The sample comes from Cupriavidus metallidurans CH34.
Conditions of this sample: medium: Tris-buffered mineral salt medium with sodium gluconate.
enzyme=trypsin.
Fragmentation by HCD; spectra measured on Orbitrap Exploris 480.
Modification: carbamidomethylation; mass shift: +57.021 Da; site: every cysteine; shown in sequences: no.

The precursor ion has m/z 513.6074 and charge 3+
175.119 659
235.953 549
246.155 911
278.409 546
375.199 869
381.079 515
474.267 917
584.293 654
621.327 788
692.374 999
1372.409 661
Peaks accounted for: 175.119 y_1 +R, 246.155 y_2 +A, 375.199 y_3 +E, 474.267 y_4 +V, 692.374 y_6 +AF
Putative peptide: KMLETMLAFVEAR, very strong, 99%
PTMs: none
Molecular formula: C68H115N17O19S2
Bonds covered: 5 of 12
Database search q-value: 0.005
Taxon: Cupriavidus metallidurans
Stretches of unproven order: K1-L7, A8-F9